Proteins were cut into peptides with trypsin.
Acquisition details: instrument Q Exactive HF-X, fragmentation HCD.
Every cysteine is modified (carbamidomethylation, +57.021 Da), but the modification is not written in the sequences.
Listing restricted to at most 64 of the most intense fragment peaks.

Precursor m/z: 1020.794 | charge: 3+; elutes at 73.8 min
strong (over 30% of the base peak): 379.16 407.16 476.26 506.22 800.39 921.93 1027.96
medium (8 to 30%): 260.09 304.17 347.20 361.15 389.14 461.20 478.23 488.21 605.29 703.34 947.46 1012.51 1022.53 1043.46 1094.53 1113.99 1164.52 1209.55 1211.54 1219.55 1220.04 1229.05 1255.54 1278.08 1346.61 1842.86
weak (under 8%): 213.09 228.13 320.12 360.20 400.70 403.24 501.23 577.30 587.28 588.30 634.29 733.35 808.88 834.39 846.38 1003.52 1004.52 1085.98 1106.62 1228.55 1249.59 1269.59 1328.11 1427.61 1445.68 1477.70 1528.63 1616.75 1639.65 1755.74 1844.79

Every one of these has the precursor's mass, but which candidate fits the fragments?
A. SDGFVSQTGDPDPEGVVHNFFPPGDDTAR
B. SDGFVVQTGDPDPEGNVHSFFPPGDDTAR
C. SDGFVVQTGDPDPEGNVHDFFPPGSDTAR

C. Matching b and y ions: 6 for A, 20 for B and 23 for C.

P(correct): 99%
Annotated peaks:
| m/z | ion |
|---|---|
| 213.09 | DP internal |
| 228.13 | VQ internal |
| 260.09 | b3 |
| 304.17 | GFV internal |
| 320.12 | DGF internal |
| 347.20 | y3 |
| 379.16 | a4 |
| 389.14 | b4-H2O |
| 400.70 | y8++ |
| 403.24 | GFVV internal |
| 407.16 | b4 |
| 478.23 | a5 |
| 488.21 | b5-H2O |
| 506.22 | b5 |
| 577.30 | a6 |
| 587.28 | b6-H2O |
| 605.29 | b6 |
| 634.29 | PEGNVH internal |
| 703.34 | y7 |
| 733.35 | b7 |
| 800.39 | y8 |
| 808.88 | y15++ |
| 834.39 | b8 |
| 921.93 | y17++ |
| 947.46 | y9 |
| 1027.96 | y19++ |
| 1094.53 | y10 |
| 1113.99 | y21++ |
| 1164.52 | y22++ |
| 1209.55 | y11 |
| 1220.04 | y23-NH3++ |
| 1278.08 | y24++ |
| 1346.61 | y12 |
| 1427.61 | b14-NH3 |
| 1445.68 | y13 |
| 1616.75 | y15 |
| 1842.86 | y17 |